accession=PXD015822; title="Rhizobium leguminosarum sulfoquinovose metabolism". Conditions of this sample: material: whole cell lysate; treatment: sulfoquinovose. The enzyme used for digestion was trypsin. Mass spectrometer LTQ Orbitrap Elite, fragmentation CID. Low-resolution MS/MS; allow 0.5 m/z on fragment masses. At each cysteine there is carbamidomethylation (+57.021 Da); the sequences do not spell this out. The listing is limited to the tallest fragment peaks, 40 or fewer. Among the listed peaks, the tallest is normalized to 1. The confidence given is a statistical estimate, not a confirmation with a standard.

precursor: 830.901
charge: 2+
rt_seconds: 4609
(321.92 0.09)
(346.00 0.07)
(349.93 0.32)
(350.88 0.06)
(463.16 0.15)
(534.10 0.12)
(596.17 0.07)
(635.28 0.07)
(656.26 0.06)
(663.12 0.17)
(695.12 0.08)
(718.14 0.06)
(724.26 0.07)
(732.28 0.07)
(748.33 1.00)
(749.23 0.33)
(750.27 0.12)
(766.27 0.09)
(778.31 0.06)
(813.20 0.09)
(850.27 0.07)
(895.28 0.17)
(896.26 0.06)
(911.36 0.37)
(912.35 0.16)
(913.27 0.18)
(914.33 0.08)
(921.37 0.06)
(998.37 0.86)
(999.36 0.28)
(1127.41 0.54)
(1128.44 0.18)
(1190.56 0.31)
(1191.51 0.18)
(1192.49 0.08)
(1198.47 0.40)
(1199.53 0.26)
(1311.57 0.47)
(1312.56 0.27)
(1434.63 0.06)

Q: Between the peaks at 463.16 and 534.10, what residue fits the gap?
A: A residue mass of 71.04, that of alanine (A), matches the observed gap of 70.94.

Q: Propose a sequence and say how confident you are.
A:
1. YWLAESYPASFAAGK	near certain

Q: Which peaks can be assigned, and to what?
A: 346.00 y4, 748.33 y8, 911.36 y9, 998.37 y10, 1127.41 y11, 1198.47 y12, 1311.57 y13, 656.26 y13 2+, 349.93 b2, 463.16 b3, 534.10 b4, 663.12 b5, 750.27 b6, 913.27 b7, 732.28 b6-H2O, 895.28 b7-H2O, 321.92 a2, 635.28 a5, 350.88 b2 M+1, 749.23 y8 M+1, 896.26 b7-H2O M+1, 912.35 y9 M+1, 914.33 b7 M+1, 999.36 y10 M+1, 1128.44 y11 M+1, 1199.53 y12 M+1, 1312.56 y13 M+1

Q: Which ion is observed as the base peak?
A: The ion at m/z 748.33 is y8, corresponding to the last 8 residues (PASFAAGK), charge 1+.

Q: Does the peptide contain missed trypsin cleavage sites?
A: No missed cleavages.